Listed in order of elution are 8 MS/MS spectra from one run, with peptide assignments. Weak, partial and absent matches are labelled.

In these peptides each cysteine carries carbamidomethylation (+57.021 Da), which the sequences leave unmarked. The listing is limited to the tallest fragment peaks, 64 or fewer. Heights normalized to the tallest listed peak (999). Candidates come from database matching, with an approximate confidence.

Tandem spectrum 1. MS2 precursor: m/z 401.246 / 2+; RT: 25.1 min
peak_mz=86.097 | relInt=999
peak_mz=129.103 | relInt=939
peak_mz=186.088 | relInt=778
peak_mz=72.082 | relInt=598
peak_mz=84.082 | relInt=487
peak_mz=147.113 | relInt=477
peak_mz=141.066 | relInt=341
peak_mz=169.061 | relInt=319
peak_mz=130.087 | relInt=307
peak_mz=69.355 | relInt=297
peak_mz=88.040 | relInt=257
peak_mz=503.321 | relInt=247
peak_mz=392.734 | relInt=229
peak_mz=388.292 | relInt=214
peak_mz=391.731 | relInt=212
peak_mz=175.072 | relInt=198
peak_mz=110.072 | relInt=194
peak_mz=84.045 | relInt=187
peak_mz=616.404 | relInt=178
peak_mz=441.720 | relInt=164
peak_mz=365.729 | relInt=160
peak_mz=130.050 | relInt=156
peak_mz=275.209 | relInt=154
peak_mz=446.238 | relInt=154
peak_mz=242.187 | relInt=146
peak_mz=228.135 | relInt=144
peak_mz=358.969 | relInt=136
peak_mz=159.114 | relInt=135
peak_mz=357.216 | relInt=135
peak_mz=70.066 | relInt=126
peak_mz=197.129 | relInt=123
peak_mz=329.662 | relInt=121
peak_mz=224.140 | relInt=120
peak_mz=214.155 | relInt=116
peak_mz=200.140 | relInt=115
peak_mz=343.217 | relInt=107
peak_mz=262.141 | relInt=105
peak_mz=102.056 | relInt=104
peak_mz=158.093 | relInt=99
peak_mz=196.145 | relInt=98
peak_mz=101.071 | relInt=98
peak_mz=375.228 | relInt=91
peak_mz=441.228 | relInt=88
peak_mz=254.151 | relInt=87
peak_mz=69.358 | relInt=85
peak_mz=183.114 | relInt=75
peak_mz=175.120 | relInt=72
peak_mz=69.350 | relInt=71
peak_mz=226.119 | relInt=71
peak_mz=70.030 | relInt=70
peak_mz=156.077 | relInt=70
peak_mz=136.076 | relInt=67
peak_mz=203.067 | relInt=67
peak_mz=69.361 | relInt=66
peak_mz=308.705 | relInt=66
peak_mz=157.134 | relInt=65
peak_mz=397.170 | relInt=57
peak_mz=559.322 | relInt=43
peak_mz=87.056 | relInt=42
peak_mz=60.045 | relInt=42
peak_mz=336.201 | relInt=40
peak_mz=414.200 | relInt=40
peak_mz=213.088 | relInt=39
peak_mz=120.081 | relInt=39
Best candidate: NALKLDK 0.80
Precursor neutral mass: 800.477 Da
Peak labels: 147.113 = y1 +K, 262.141 = y2 +D, 375.228 = y3 +L, 503.321 = y4 +K, 616.404 = y5 +L, 308.705 = y5++, 186.088 = b2 +NA, 129.103 = y1-H2O, 130.087 = y1-NH3, 357.216 = y3-H2O, 169.061 = b2-NH3, 87.056 = a1, 158.093 = a2, 392.734 = prec-NH3++, 84.082 = K-NH3 immonium, 86.097 = L/I immonium, 88.040 = D immonium

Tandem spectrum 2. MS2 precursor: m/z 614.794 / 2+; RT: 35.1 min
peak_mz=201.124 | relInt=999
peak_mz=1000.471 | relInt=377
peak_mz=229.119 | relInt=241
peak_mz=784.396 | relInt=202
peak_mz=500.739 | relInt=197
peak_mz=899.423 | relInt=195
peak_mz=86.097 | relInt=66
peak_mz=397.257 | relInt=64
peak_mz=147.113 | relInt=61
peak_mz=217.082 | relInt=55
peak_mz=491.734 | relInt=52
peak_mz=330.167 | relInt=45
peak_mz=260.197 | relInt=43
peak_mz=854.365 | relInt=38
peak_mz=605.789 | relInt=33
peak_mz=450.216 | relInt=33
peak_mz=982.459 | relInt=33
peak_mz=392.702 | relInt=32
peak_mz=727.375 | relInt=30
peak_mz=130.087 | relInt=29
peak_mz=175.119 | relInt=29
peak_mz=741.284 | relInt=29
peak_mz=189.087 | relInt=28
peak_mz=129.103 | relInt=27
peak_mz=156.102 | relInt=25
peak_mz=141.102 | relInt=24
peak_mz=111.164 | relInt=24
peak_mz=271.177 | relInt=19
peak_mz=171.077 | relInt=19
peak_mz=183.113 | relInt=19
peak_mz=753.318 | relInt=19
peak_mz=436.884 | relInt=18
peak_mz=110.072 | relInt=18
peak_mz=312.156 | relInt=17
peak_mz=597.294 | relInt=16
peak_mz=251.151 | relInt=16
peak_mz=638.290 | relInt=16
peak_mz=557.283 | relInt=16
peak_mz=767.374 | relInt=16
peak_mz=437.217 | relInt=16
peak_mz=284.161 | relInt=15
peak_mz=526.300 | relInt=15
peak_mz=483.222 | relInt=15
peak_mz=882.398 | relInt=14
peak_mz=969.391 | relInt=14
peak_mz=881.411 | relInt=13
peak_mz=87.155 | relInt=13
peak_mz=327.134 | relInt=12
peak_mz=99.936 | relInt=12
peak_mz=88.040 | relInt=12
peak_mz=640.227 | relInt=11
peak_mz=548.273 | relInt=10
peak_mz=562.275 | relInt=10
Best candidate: no reliable match
Precursor neutral mass: 1227.573 Da

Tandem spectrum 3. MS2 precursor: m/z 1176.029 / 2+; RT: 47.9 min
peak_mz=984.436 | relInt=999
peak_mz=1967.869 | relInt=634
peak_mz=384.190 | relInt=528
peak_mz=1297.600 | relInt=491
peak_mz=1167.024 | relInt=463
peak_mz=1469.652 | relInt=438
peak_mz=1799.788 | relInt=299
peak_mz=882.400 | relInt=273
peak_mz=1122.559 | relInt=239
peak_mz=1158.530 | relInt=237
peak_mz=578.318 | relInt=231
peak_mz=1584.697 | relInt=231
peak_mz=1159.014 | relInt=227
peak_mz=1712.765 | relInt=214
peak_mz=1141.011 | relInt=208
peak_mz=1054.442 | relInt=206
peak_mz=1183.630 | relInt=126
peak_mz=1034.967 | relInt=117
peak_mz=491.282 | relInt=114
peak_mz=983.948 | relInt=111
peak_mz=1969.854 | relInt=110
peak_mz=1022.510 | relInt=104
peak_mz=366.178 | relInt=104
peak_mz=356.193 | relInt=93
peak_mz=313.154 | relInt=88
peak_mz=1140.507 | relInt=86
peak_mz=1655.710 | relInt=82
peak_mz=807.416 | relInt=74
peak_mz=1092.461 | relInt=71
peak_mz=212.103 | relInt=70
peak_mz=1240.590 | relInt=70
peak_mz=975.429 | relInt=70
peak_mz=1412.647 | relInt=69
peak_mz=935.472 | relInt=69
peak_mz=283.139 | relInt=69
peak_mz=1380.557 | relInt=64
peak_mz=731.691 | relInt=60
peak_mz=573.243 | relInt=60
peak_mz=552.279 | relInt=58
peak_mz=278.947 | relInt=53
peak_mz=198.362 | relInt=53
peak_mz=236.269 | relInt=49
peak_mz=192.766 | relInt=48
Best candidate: not identified
Precursor neutral mass: 2350.043 Da

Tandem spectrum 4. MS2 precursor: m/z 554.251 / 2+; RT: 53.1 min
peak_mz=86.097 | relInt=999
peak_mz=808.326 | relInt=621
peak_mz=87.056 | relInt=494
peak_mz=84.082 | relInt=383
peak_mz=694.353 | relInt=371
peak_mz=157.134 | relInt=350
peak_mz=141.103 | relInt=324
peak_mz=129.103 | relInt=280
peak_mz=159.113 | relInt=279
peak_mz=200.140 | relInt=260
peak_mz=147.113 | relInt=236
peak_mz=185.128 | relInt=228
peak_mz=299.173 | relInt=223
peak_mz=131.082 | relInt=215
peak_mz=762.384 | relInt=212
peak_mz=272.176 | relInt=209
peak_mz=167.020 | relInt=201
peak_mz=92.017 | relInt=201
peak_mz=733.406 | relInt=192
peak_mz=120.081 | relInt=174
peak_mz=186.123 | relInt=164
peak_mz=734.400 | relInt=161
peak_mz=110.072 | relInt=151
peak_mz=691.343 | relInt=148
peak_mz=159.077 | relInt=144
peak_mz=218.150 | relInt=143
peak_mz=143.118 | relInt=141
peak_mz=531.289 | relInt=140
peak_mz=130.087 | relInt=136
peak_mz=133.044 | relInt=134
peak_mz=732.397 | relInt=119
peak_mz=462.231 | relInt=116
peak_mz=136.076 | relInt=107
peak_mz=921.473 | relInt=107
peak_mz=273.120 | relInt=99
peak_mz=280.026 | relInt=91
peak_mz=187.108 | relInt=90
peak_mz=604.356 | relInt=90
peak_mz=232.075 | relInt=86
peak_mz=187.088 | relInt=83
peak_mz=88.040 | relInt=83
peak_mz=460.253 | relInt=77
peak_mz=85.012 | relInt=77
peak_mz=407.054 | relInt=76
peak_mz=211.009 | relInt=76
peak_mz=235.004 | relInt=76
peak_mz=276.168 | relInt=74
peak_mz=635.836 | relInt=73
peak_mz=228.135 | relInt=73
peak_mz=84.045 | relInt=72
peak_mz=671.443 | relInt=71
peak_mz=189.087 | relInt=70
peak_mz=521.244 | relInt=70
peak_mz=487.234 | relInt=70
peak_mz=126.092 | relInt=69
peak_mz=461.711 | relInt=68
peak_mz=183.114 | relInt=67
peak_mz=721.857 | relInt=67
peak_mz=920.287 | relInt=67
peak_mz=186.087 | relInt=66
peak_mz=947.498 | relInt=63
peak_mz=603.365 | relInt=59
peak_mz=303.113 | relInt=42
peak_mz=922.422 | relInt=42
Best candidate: LWGCEGETR 0.35
Precursor neutral mass: 1106.487 Da
Peak labels: 276.168 = y2 +TR, 462.231 = y4 +GE, 808.326 = y7 +GCE, 272.176 = a2, 84.045 = E-H2O immonium, 86.097 = L/I immonium, 133.044 = C(cam) immonium

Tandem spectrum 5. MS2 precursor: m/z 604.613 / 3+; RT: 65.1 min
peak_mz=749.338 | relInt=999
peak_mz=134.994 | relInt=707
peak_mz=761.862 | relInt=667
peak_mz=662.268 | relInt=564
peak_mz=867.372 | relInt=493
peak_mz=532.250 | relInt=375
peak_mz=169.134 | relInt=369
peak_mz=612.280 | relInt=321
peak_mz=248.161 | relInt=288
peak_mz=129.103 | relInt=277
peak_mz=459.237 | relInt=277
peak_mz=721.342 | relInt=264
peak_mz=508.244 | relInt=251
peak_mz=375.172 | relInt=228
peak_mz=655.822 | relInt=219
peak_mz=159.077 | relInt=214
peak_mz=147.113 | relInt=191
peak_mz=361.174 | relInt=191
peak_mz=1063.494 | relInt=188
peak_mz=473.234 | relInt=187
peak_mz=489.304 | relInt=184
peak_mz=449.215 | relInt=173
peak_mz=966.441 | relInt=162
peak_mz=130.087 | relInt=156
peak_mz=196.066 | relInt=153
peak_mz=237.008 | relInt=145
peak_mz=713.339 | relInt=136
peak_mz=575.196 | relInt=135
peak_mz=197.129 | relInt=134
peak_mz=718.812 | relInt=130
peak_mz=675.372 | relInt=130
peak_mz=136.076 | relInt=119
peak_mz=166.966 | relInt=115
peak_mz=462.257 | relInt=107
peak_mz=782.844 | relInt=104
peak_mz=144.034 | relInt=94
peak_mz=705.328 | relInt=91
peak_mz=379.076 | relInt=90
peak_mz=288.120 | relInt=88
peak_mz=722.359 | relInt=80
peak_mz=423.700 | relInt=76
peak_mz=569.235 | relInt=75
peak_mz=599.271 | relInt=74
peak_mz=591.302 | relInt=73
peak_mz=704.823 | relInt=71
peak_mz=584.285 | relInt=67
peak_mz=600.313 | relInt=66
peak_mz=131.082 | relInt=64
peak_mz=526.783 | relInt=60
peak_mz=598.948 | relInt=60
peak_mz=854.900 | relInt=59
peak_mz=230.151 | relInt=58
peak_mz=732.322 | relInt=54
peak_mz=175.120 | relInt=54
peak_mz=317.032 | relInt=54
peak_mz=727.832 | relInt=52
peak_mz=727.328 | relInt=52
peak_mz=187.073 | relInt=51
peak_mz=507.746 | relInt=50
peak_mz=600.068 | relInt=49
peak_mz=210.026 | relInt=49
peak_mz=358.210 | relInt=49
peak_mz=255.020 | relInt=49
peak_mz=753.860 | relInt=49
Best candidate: no peptide assigned
Precursor neutral mass: 1810.817 Da

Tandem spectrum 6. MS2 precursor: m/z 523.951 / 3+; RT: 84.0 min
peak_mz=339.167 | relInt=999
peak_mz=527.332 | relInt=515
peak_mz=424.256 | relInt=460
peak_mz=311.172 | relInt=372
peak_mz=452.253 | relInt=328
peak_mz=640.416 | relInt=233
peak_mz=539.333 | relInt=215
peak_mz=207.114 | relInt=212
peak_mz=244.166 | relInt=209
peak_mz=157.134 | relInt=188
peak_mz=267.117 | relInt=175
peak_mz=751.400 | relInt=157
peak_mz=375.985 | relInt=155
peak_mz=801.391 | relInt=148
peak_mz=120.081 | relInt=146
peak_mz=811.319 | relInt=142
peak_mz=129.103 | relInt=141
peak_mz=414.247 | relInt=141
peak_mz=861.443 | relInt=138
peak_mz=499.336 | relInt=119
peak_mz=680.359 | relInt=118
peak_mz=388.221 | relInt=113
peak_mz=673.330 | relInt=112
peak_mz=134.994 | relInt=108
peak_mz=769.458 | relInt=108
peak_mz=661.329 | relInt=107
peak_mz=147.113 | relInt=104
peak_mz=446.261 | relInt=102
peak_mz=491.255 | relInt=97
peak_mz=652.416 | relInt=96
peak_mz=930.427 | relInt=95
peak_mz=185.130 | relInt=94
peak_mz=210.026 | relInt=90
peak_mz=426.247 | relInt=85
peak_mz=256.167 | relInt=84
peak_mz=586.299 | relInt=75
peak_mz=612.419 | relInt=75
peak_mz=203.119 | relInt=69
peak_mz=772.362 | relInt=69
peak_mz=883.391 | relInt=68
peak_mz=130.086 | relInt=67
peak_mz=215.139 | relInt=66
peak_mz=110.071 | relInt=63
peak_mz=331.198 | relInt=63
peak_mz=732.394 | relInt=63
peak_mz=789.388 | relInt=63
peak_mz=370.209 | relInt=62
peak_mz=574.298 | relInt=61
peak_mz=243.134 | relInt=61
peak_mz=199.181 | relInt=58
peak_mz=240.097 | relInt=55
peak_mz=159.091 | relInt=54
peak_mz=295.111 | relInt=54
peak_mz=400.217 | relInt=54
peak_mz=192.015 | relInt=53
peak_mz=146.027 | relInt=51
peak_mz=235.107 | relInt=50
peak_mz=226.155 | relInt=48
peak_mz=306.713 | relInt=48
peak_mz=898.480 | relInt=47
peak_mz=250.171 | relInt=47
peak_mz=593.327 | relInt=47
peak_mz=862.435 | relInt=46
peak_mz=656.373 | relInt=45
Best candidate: unknown
Precursor neutral mass: 1568.831 Da

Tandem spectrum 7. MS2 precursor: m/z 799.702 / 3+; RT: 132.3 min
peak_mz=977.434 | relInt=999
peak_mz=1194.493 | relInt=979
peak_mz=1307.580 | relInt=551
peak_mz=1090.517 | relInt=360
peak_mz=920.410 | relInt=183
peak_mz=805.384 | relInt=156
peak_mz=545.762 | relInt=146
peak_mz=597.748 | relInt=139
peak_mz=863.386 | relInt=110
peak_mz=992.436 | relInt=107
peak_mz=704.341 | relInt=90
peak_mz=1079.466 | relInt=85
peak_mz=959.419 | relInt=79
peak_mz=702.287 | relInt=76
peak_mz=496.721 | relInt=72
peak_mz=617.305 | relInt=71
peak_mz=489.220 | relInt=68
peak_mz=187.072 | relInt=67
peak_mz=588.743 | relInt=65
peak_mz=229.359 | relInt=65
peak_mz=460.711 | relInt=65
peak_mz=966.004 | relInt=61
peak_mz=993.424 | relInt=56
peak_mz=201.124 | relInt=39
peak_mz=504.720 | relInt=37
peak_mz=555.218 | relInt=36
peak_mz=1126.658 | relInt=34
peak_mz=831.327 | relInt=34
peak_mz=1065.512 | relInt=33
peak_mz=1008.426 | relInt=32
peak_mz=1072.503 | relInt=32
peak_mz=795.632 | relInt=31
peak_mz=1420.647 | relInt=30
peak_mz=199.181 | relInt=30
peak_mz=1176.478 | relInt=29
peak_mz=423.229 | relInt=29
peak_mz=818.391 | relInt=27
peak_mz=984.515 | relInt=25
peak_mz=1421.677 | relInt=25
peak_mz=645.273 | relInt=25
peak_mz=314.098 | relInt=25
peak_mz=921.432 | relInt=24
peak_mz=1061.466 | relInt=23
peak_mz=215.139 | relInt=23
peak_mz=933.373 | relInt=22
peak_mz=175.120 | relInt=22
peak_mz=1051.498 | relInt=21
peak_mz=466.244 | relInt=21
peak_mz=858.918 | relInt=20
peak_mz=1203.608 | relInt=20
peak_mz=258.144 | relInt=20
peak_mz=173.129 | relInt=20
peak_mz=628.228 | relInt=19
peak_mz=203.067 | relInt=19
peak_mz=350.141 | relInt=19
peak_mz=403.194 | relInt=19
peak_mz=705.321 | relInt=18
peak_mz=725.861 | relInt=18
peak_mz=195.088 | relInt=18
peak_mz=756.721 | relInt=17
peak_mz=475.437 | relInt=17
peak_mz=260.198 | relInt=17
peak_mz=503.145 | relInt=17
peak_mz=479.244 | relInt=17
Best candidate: unknown
Precursor neutral mass: 2396.084 Da

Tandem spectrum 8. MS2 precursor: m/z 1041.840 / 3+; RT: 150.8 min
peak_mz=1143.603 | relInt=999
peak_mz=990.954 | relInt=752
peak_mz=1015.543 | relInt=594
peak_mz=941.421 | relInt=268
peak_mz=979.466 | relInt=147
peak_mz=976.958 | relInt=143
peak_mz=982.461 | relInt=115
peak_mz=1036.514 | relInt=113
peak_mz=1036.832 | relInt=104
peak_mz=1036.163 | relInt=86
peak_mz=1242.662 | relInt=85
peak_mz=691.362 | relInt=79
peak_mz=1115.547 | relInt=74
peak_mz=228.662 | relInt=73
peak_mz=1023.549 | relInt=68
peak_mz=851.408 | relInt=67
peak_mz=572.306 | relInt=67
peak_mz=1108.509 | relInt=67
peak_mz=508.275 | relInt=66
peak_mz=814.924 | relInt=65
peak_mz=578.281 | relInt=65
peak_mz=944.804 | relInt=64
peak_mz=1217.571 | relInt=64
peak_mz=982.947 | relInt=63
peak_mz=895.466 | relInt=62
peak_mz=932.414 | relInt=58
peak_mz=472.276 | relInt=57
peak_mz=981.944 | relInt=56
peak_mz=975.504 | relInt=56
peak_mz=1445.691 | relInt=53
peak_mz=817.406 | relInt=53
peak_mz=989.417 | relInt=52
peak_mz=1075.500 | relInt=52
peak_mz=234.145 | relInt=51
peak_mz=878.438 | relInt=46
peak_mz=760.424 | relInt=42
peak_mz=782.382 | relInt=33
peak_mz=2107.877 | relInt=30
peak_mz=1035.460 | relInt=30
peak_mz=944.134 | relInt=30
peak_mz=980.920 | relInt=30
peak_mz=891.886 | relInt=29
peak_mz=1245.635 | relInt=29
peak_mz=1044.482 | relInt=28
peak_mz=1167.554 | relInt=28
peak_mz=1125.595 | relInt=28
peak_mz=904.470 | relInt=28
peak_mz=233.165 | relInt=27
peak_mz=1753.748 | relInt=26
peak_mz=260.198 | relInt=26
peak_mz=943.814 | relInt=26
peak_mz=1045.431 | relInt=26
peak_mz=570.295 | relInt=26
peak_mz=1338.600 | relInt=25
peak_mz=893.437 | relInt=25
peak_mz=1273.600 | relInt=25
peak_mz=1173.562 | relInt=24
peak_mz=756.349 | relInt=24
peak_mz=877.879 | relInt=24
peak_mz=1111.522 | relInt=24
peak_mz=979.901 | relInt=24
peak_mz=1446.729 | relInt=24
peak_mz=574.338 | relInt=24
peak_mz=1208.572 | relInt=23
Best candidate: none found
Precursor neutral mass: 3122.498 Da

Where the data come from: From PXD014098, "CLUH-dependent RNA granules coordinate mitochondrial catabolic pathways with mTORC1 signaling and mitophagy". The sample derives from Mus musculus. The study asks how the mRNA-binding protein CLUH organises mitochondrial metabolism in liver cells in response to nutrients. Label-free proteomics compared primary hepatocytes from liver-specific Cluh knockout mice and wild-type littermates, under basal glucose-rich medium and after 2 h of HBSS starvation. Sample conditions: material: primary hepatocytes; genotype: liver-specific Cluh knockout. Proteins were subjected to digestion with trypsin. Measured on Q Exactive (HCD).